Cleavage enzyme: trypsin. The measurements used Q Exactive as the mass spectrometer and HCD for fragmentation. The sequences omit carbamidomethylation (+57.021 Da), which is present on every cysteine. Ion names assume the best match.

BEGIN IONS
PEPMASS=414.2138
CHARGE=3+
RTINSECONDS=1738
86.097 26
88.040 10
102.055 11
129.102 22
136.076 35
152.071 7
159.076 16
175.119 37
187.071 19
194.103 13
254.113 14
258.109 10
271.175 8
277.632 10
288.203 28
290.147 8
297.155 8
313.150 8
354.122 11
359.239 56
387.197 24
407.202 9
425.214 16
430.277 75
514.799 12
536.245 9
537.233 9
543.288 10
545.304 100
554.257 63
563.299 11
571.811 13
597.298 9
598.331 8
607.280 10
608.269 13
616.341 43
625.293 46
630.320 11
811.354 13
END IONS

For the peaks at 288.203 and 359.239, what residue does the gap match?
Taking the difference yields 71.036, in agreement with alanine (A), residue mass 71.037.

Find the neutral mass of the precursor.
Subtract 1.00728 from the m/z and multiply the result by 3: 1239.620 Da.

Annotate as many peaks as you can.
175.119 = y1 +R; 288.203 = y2 +L; 359.239 = y3 +A; 430.277 = y4 +A; 545.304 = y5 +D; 616.341 = y6 +A; 297.155 = b3 +(pyro)-QGK; 425.214 = b4 +Q; 554.257 = b5 +E; 277.632 = b5++; 625.293 = b6 +A; 313.150 = b6++; 811.354 = b8 +AD; 271.175 = y2-NH3; 598.331 = y6-H2O; 407.202 = b4-H2O; 536.245 = b5-H2O; 537.233 = b5-NH3; 607.280 = b6-H2O; 608.269 = b6-NH3; 597.298 = a6; 159.076 = int. AD-CO; 187.071 = int. AD; 258.109 = int. QE; 86.097 = immonium L/I; 88.040 = immonium D; 102.055 = immonium E

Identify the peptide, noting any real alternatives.
#1 (pyro)-QGKQEAADAALR: confident, 99%

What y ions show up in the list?
y1, y2, y3, y4, y5 and y6.

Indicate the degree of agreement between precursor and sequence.
With a calculated m/z of 414.2142, the error comes to -1.0 ppm.

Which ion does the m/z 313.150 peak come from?
The ion at m/z 313.150 is b6++, corresponding to the first 6 residues (QGKQEA), charge 2+.